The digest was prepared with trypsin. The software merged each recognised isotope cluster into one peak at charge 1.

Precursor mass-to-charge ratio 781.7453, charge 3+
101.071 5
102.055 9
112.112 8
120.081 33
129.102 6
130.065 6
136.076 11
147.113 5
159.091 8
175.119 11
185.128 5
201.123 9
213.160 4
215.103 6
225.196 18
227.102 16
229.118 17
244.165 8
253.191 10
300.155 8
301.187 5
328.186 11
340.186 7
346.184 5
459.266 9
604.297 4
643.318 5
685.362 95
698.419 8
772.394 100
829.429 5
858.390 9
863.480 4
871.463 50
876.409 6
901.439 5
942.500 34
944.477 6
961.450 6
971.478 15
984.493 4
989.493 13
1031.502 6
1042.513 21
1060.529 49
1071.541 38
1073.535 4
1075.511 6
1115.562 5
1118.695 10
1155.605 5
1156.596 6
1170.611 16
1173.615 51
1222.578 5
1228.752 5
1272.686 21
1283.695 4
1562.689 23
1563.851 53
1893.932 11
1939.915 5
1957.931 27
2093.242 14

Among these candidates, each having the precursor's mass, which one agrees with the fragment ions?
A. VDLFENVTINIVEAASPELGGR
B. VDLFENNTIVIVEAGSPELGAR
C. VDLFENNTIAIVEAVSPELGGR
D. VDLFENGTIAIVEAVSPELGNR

D fits best. b and y ions matched in the spectrum: 4 for A, 4 for B, 4 for C and 18 for D.

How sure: 0.99
Interpreted peaks: 175.119 y1 | 346.184 y3 | 459.266 y4 | 685.362 y6 | 772.394 y7 | 871.463 y8 | 942.500 y9 | 1071.541 y10 | 1170.611 y11 | 1283.695 y12 | 215.103 b2 | 328.186 b3 | 604.297 b5 | 876.409 b8 | 989.493 b9 | 1060.529 b10 | 1173.615 b11 | 1272.686 b12 | 971.478 b9-H2O | 1042.513 b10-H2O | 1155.605 b11-H2O | 1156.596 b11-NH3 | 185.128 int IA | 201.123 int DL-CO | 213.160 int IV | 227.102 int PE | 229.118 int DL | 300.155 int VEA | 340.186 int PEL | 102.055 immonium E | 120.081 immonium F